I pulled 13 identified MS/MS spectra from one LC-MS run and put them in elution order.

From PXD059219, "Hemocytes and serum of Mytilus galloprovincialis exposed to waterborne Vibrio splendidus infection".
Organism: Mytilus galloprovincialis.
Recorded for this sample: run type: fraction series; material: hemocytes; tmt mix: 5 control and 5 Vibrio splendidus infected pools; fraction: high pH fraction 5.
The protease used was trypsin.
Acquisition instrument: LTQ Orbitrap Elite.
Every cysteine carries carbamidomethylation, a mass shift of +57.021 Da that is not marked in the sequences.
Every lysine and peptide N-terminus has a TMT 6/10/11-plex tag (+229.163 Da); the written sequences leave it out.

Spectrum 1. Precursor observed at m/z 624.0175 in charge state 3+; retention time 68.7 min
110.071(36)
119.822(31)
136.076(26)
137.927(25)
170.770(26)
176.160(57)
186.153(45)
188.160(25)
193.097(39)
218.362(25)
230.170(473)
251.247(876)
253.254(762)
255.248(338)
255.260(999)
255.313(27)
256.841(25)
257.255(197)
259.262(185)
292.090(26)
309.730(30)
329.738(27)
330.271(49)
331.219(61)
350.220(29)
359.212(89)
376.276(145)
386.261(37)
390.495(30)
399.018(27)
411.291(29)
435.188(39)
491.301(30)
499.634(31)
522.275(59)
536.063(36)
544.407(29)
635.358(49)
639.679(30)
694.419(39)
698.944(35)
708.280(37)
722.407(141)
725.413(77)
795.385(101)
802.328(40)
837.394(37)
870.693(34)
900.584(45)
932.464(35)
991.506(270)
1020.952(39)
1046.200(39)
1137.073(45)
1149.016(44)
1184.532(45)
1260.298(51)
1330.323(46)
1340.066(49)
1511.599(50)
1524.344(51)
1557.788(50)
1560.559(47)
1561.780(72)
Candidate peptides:
1. EYKPVCGSDK - 0.90
Modified residues: only the fixed ones
Mass error: +1.7 ppm
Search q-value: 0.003
Protein match: Agrin (MGAL_10B025405, A0A8B6BVN2)
Assignments: 376.276 [y1] | 491.301 [y2] | 635.358 [y4] | 795.385 [y5] | 991.506 [y7] | 359.212 [b1] | 522.275 [b2] | 331.219 [a1] | 136.076 [Imm-Y] | 230.170 [whole tag]

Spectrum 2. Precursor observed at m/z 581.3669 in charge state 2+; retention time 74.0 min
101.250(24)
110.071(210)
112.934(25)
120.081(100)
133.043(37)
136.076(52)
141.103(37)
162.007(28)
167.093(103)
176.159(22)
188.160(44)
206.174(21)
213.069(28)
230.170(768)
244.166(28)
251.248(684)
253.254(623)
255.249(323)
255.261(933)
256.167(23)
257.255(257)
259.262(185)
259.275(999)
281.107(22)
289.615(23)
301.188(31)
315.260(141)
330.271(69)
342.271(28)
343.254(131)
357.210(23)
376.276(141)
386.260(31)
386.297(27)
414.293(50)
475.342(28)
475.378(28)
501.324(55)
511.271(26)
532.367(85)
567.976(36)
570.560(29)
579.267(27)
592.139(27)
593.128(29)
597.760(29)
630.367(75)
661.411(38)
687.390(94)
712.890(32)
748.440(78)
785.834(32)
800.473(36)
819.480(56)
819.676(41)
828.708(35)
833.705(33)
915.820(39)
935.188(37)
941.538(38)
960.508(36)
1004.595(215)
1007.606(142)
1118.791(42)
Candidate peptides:
1. LASEGVK - 0.90
Modified residues: only the fixed ones
Mass error: +1.9 ppm
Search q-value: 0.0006
Protein match: Arylsulfatase B (MGAL_10B003048, A0A8B6HDV2)
Assignments: 376.276 [y1] | 475.342 [y2] | 532.367 [y3] | 661.411 [y4] | 748.440 [y5] | 819.480 [y6] | 343.254 [b1] | 414.293 [b2] | 501.324 [b3] | 630.367 [b4] | 687.390 [b5] | 315.260 [a1] | 386.297 [a2] | 230.170 [whole tag]

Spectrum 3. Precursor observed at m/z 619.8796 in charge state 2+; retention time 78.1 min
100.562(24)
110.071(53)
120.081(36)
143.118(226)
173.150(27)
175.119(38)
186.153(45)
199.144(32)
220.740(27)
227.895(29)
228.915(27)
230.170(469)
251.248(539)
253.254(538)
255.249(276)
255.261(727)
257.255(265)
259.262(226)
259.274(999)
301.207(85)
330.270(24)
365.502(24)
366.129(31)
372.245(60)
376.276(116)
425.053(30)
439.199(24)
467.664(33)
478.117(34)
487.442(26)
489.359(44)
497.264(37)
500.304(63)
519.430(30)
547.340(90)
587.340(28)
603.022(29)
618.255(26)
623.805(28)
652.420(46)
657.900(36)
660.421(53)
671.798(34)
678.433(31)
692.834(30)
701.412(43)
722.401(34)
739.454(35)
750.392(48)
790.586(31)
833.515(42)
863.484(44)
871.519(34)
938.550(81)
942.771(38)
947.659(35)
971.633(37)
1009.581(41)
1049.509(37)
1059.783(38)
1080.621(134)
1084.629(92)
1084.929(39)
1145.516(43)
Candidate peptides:
1. AAQSYLK - 0.90
Modified residues: only the fixed ones
Mass error: +0.8 ppm
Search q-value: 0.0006
Protein match: Stress-induced-phosphoprotein 1 (MGAL_10B006565, A0A8B6HJH3)
Assignments: 376.276 [y1] | 489.359 [y2] | 652.420 [y3] | 739.454 [y4] | 938.550 [y6] | 301.207 [b1] | 372.245 [b2] | 500.304 [b3] | 587.340 [b4] | 750.392 [b5] | 863.484 [b6] | 722.401 [a5] | 230.170 [whole tag]

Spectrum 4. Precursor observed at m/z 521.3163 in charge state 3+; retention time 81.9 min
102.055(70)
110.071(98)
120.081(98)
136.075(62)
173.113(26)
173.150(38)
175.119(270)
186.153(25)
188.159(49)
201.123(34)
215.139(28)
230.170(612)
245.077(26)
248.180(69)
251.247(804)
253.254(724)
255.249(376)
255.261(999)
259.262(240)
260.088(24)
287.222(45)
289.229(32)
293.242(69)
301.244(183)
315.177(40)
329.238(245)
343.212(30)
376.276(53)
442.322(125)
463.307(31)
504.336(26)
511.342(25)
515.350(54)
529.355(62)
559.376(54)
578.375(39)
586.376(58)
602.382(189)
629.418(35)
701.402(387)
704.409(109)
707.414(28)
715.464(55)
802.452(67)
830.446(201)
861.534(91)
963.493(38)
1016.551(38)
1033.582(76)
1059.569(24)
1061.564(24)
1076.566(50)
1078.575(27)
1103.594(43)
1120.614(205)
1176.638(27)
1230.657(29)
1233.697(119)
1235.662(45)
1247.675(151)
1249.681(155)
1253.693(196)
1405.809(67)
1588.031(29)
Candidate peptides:
1. VISGDELSKR - 0.99
Modified residues: only the fixed ones
Mass error: +1.9 ppm
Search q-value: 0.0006
Protein match: ADF-H domain-containing protein (MGAL_10B009277, A0A8B6CEA7)
Assignments: 175.119 [y1] | 861.534 [y5] | 1033.582 [y7] | 1120.614 [y8] | 1233.697 [y9] | 329.238 [b1] | 442.322 [b2] | 529.355 [b3] | 586.376 [b4] | 701.402 [b5] | 830.446 [b6] | 515.350 [y2-NH3] | 602.382 [y3-NH3] | 715.464 [y4-NH3] | 1016.551 [y7-NH3] | 1103.594 [y8-NH3] | 511.342 [b3-H2O] | 301.244 [a1] | 802.452 [a6] | 260.088 [int. SGD] | 102.055 [Imm-E] | 230.170 [whole tag]

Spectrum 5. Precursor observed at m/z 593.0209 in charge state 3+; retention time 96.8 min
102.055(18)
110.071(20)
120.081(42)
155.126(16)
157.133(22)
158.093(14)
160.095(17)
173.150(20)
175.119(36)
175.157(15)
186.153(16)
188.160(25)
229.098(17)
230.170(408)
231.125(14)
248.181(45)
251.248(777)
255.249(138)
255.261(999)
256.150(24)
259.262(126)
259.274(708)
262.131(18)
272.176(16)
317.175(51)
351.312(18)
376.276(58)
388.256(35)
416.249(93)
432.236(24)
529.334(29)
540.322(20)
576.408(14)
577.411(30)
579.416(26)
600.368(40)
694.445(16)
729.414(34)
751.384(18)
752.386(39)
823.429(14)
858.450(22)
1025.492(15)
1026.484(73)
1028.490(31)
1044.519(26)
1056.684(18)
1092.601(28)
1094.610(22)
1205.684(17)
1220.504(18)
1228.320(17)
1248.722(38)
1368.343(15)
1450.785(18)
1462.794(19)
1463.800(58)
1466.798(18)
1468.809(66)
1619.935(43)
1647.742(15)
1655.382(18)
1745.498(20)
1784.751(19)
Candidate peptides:
1. WIAEEADKK - 0.90
Modified residues: only the fixed ones
Mass error: +1.0 ppm
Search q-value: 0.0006
Assignments: 376.276 [y1] | 1248.722 [y7] | 416.249 [b1] | 529.334 [b2] | 600.368 [b3] | 729.414 [b4] | 858.450 [b5] | 1044.519 [b7] | 388.256 [a1] | 102.055 [Imm-E] | 230.170 [whole tag]

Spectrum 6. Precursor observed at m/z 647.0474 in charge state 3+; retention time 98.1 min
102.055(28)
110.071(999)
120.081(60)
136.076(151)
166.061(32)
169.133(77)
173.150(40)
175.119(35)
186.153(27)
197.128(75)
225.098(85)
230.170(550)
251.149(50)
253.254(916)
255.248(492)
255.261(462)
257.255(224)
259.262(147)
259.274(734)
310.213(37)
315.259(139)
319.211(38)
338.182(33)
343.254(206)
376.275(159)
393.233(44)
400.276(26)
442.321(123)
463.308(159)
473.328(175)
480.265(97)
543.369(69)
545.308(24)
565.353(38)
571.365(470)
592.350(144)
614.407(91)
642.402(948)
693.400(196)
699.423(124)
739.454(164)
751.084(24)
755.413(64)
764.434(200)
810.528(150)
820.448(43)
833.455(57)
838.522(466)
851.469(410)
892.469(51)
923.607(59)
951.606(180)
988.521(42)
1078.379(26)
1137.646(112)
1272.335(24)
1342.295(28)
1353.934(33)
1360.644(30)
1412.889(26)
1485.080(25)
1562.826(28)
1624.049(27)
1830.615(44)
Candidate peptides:
1. IVEAPVLHSATESK - 0.99
Modified residues: only the fixed ones
Mass error: +0.6 ppm
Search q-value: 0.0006
Protein match: Poly [ADP-ribose] polymerase (MGAL_10B032600, A0A8B6CYA7)
Assignments: 376.275 [y1] | 463.308 [y2] | 592.350 [y3] | 693.400 [y4] | 764.434 [y5] | 851.469 [y6] | 988.521 [y7] | 343.254 [b1] | 442.321 [b2] | 571.365 [b3] | 642.402 [b4] | 739.454 [b5] | 838.522 [b6] | 951.606 [b7] | 833.455 [y6-H2O] | 315.259 [a1] | 543.369 [a3] | 614.407 [a4] | 810.528 [a6] | 923.607 [a7] | 169.133 [int. PV-CO] | 197.128 [int. PV] | 225.098 [int. HS] | 251.149 [int. LH] | 310.213 [int. PVL] | 338.182 [int. LHS] | 102.055 [Imm-E] | 110.071 [Imm-H] | 230.170 [whole tag]

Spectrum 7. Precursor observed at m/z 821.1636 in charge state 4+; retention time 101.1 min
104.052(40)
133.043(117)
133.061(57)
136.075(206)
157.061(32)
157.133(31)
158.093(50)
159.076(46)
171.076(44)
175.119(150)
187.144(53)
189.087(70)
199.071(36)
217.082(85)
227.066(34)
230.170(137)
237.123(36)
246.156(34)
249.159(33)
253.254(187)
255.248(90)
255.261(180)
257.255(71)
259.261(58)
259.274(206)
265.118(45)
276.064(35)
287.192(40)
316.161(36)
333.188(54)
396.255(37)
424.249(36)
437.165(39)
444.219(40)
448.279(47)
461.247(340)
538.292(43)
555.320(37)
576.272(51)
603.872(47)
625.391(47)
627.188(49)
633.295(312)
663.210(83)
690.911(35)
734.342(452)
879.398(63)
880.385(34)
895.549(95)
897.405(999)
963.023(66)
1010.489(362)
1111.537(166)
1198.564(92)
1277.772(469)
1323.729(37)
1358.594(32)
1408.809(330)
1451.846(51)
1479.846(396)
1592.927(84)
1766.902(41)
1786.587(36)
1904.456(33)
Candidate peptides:
1. GHNKPITAMALSEDCSTIYTGDQSAR - 0.99
Modified residues: only the fixed ones
Mass error: +0.9 ppm
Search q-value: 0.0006
Protein match: Actin-interacting protein 1 (MGAL_10B076930, A0A8B6HDB4)
Assignments: 175.119 [y1] | 246.156 [y2] | 333.188 [y3] | 461.247 [y4] | 576.272 [y5] | 633.295 [y6] | 734.342 [y7] | 897.405 [y8] | 1010.489 [y9] | 1111.537 [y10] | 1198.564 [y11] | 1358.594 [y12] | 287.192 [b1] | 424.249 [b2] | 538.292 [b3] | 895.549 [b4] | 448.279 [b4²⁺] | 603.872 [b7²⁺] | 1277.772 [b8] | 1408.809 [b9] | 1479.846 [b10] | 1592.927 [b11] | 158.093 [y1-NH3] | 316.161 [y3-NH3] | 444.219 [y4-NH3] | 879.398 [y8-H2O] | 880.385 [y8-NH3] | 396.255 [a2] | 1451.846 [a10] | 159.076 [int. TG] | 171.076 [int. ST-H2O] | 189.087 [int. ST] | 199.071 [int. SE-H2O] | 217.082 [int. SE] | 237.123 [int. YT-CO] | 265.118 [int. YT] | 276.064 [int. DC] | 437.165 [int. YTGD] | 104.052 [Imm-M] | 133.043 [Imm-C(cam)] | 136.075 [Imm-Y] | 230.170 [whole tag]

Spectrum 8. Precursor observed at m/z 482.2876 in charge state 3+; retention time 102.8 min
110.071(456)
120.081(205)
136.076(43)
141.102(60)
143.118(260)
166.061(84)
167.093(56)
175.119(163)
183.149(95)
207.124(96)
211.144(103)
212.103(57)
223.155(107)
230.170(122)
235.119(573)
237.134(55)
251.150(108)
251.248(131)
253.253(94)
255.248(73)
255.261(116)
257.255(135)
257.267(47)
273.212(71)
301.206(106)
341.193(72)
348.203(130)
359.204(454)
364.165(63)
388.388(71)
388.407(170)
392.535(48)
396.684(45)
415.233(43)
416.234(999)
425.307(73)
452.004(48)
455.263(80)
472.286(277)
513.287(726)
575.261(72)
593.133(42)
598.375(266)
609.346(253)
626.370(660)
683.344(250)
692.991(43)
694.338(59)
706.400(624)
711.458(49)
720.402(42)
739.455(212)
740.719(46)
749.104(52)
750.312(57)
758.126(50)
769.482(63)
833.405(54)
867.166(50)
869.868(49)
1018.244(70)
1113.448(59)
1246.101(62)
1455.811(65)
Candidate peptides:
1. ADPLLPHLPSR - 0.99
Modified residues: only the fixed ones
Mass error: +0.6 ppm
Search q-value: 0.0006
Assignments: 175.119 [y1] | 359.204 [y3] | 472.286 [y4] | 609.346 [y5] | 706.400 [y6] | 301.206 [b1] | 416.234 [b2] | 513.287 [b3] | 626.370 [b4] | 739.455 [b5] | 341.193 [y3-H2O] | 455.263 [y4-NH3] | 273.212 [a1] | 598.375 [a4] | 711.458 [a5] | 183.149 [int. PL-CO] | 207.124 [int. PH-CO] | 211.144 [int. PL] | 223.155 [int. HL-CO] | 235.119 [int. PH] | 251.150 [int. HL] | 348.203 [int. LPH] | 110.071 [Imm-H] | 230.170 [whole tag]

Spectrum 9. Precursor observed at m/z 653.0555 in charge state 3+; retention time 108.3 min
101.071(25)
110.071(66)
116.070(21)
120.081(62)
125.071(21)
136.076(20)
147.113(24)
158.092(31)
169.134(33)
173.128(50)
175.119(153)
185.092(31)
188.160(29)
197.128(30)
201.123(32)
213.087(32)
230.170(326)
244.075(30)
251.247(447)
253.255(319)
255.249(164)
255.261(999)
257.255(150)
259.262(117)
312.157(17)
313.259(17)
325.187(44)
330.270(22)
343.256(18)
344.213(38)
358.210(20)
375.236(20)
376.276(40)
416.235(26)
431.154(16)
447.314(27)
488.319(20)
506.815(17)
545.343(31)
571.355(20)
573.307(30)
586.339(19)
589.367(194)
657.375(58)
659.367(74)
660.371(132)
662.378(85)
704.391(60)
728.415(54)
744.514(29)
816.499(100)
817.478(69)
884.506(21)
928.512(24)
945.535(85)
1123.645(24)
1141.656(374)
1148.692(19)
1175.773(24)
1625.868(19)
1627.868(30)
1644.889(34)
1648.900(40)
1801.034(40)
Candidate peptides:
1. NKDPVQLDTLSIR - 0.99
Modified residues: only the fixed ones
Mass error: +1.9 ppm
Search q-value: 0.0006
Protein match: Small nuclear ribonucleoprotein Sm D1 (MGAL_10B054828, A0A8B6FAI5)
Assignments: 175.119 [y1] | 375.236 [y3] | 488.319 [y4] | 589.367 [y5] | 704.391 [y6] | 817.478 [y7] | 945.535 [y8] | 1141.656 [y10] | 344.213 [b1] | 816.499 [b3] | 506.815 [b5²⁺] | 158.092 [y1-NH3] | 358.210 [y3-NH3] | 571.355 [y5-H2O] | 928.512 [y8-NH3] | 1123.645 [b6-NH3] | 312.157 [int. DPV] | 325.187 [int. PVQ] | 101.071 [Imm-Q] | 230.170 [whole tag]

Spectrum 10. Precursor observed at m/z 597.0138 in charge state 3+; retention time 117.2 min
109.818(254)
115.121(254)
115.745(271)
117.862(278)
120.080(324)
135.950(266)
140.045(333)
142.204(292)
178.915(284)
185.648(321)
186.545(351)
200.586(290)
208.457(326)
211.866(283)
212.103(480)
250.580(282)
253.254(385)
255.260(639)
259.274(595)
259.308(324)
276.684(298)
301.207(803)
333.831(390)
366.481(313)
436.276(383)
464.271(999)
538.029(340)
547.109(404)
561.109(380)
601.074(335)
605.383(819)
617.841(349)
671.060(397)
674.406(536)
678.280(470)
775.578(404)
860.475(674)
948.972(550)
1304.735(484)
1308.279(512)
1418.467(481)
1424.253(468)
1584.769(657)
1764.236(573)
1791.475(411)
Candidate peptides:
1. AYPLADPNLTQK - 0.90
Modified residues: only the fixed ones
Mass error: +0.5 ppm
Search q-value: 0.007
Protein match: Hexosyltransferase (MGAL_10B061145, A0A8B6H139)
Assignments: 605.383 [y3] | 301.207 [b1] | 464.271 [b2] | 674.406 [b4] | 860.475 [b6] | 436.276 [a2]

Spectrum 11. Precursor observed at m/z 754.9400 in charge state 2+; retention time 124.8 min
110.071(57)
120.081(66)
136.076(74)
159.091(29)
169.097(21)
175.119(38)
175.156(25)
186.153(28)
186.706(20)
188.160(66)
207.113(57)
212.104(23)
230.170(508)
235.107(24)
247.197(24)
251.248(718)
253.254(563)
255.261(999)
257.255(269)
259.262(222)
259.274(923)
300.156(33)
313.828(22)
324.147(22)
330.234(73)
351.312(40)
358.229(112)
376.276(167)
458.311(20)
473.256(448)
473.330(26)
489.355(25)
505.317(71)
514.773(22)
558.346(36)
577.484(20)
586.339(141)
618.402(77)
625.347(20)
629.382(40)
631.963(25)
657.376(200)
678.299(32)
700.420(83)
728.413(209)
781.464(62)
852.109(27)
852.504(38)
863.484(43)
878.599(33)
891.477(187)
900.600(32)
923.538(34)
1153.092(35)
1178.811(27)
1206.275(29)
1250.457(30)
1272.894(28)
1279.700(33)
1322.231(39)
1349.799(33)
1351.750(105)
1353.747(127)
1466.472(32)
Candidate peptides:
1. QDIAAYIEK - 0.99
Modified residues: only the fixed ones
Mass error: +0.2 ppm
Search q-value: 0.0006
Protein match: alanine transaminase (MGAL_10B047857, A0A8B6EIW3)
Assignments: 376.276 [y1] | 505.317 [y2] | 618.402 [y3] | 781.464 [y4] | 852.504 [y5] | 923.538 [y6] | 358.229 [b1] | 473.256 [b2] | 586.339 [b3] | 657.376 [b4] | 728.413 [b5] | 891.477 [b6] | 330.234 [a1] | 558.346 [a3] | 629.382 [a4] | 700.420 [a5] | 863.484 [a6] | 300.156 [int. DIA] | 136.076 [Imm-Y] | 230.170 [whole tag]

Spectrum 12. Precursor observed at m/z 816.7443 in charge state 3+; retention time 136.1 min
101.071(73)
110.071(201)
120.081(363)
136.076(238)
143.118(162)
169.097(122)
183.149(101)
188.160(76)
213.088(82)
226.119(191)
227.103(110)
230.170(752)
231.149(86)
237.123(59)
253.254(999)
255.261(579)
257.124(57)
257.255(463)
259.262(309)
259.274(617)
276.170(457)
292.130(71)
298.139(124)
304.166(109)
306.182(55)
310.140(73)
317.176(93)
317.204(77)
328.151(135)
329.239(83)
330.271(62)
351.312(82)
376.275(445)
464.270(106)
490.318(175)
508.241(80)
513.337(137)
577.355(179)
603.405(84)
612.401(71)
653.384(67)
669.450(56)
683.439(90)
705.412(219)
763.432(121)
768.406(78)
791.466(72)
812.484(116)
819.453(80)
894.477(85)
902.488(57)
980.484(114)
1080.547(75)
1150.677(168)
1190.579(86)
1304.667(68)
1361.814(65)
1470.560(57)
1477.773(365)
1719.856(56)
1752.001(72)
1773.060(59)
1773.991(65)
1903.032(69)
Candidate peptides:
1. SFIQNTFSQADPDDYNK - 0.99
Modified residues: only the fixed ones
Mass error: +4.1 ppm
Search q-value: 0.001
Assignments: 376.275 [y1] | 490.318 [y2] | 653.384 [y3] | 768.406 [y4] | 980.484 [y6] | 317.204 [b1] | 464.270 [b2] | 577.355 [b3] | 705.412 [b4] | 819.453 [b5] | 902.488 [b6-H2O] | 101.071 [Imm-Q] | 120.081 [Imm-F] | 136.076 [Imm-Y] | 230.170 [whole tag]

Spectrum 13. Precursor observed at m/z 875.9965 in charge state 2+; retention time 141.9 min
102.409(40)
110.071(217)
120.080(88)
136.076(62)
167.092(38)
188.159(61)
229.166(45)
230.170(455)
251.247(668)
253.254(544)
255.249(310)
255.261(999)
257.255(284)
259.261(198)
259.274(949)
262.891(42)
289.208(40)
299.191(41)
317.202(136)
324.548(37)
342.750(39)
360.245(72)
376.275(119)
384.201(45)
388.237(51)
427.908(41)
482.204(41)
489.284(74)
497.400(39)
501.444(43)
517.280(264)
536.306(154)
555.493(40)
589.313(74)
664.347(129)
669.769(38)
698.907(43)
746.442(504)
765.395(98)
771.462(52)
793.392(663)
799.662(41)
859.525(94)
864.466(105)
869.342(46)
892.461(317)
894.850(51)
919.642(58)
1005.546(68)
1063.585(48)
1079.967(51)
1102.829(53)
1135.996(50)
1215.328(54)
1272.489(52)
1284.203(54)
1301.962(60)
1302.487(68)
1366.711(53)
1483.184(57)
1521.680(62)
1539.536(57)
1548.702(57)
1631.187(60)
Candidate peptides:
1. SAEFEVLPICK - 0.99
Modified residues: only the fixed ones
Mass error: +2.5 ppm
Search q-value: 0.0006
Protein match: NADP-dependent oxidoreductase domain-containing protein (MGAL_10B014845, A0A8B6GIM7)
Assignments: 376.275 [y1] | 536.306 [y2] | 746.442 [y4] | 859.525 [y5] | 317.202 [b1] | 388.237 [b2] | 517.280 [b3] | 664.347 [b4] | 793.392 [b5] | 892.461 [b6] | 1005.546 [b7] | 289.208 [a1] | 360.245 [a2] | 489.284 [a3] | 765.395 [a5] | 864.466 [a6] | 120.080 [Imm-F] | 230.170 [whole tag]